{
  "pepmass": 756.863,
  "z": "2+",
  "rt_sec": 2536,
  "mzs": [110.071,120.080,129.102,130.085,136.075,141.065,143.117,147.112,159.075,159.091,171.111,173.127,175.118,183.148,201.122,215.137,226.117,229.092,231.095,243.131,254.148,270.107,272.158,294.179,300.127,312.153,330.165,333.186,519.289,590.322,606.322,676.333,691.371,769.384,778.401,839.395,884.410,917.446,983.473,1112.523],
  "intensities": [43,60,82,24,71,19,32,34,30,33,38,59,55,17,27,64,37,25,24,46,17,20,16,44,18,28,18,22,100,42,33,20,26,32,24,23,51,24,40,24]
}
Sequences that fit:
1. IGTEEVDYSPQFK, probability 0.99
Modifications: none | Matched intensity: 56% | Cleavages seen: 10 of 12 | Protein: Dynein heavy chain, cytoplasmic (DHC1, B7GDZ2) | Species: Phaeodactylum tricornutum | Measured neutral mass: 1511.711 Da
Identified fragments:
120.08 → Imm-F
129.10 → y1-H2O
130.09 → y1-NH3
136.08 → Imm-Y
141.07 → int GT-H2O
143.12 → a2
147.11 → y1
159.08 → int GT
171.11 → b2
226.12 → int PQ
231.10 → int TE
254.15 → b3-H2O
272.16 → b3
294.18 → y2
519.29 → y4
606.32 → y5
769.38 → y6
884.41 → y7
983.47 → y8
1112.52 → y9

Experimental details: Organism(s): Phaeodactylum tricornutum. Digestion enzyme: trypsin. Mass spectrometer used: Q Exactive Plus.